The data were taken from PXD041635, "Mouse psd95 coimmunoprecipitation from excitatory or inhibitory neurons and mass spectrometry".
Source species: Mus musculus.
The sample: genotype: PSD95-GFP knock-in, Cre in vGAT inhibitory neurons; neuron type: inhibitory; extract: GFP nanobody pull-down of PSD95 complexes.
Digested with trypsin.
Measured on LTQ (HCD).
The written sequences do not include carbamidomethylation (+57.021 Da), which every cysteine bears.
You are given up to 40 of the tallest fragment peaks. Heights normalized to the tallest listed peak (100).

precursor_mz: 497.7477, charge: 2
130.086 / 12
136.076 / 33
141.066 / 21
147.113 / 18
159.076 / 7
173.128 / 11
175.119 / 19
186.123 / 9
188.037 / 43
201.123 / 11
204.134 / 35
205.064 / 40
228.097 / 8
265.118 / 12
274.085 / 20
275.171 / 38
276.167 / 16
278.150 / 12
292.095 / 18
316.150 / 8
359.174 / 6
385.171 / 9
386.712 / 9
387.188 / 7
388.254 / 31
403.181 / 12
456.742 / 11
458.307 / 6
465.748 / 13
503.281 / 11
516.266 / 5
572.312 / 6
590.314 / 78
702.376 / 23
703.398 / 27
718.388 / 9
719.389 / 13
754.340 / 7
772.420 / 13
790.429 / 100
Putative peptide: GM(+15.99)SISDLAGK
Confidence: 0.99
Also possible: none
Modified residues: oxidation on M2
Molecular formula: C40H71N11O16S
Intensity explained: 70%
Bonds covered: 8 of 9
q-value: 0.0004
Protein: MICOS complex subunit Mic60 (Immt, Q8CAQ8)
Position in protein: 385-394
Taxon: Mus musculus
Precursor neutral mass: 993.481 Da
Order not shown by the fragments: G1-M2
Ion assignments:
130.086 / 12 = y1-NH3
136.076 / 33 = unknown
141.066 / 21 = b2-CH4SO
147.113 / 18 = y1
159.076 / 7 = unknown
173.128 / 11 = internal-SI-CO
175.119 / 19 = unknown
186.123 / 9 = y2-H2O
188.037 / 43 = unknown
201.123 / 11 = internal-SI
204.134 / 35 = y2
205.064 / 40 = b2
228.097 / 8 = b3-CH4SO
265.118 / 12 = unknown
274.085 / 20 = b3-H2O
275.171 / 38 = y3
276.167 / 16 = unknown
278.150 / 12 = unknown
292.095 / 18 = b3
316.150 / 8 = internal-ISD
359.174 / 6 = unknown
385.171 / 9 = unknown
386.712 / 9 = y8-H2O^2
387.188 / 7 = internal-SDLA
388.254 / 31 = y4
403.181 / 12 = internal-SISD
456.742 / 11 = unknown
458.307 / 6 = unknown
465.748 / 13 = precursor-CH4SO^2
503.281 / 11 = y5
516.266 / 5 = unknown
572.312 / 6 = unknown
590.314 / 78 = y6
702.376 / 23 = unknown
703.398 / 27 = y7
718.388 / 9 = unknown
719.389 / 13 = unknown
754.340 / 7 = unknown
772.420 / 13 = y8-H2O
790.429 / 100 = y8